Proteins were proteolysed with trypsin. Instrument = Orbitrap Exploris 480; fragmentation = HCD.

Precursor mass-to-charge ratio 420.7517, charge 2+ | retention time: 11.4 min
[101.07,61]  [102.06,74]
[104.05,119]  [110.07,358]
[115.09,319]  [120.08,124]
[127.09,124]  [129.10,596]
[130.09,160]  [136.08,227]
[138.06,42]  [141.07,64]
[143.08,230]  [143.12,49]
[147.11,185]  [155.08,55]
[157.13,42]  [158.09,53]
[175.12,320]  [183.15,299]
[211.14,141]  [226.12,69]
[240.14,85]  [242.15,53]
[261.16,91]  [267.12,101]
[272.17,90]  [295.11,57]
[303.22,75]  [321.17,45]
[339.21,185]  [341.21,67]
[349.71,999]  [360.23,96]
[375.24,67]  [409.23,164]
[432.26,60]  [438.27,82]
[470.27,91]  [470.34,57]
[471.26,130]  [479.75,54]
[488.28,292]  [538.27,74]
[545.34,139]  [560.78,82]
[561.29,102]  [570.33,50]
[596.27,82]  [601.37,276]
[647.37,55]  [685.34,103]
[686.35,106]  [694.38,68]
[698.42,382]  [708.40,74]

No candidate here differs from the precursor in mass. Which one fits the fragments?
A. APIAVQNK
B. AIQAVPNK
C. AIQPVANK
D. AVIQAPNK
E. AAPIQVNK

Option E: AAPIQVNK. b and y ions that find a matching peak: 4 for A, 3 for B, 3 for C, 3 for D and 9 for E.

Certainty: confident
Peak assignments: 349.71 (y6++); 129.10 (y1-H2O+); 698.42 (y6+); 115.09 (a2+); 183.15 (int(PI-CO)); 488.28 (y4+); 601.37 (y5+); 143.08 (b2+); 339.21 (int(PIQ)); 147.11 (y1+); 130.09 (y1-NH3+); 211.14 (int(PI)); 471.26 (y4-NH3+); 360.23 (y3+); 261.16 (y2+); 240.14 (b3+); 438.27 (int(PIQV)); 341.21 (y6-NH3++); 101.07 (imm(Q)); 242.15 (int(IQ))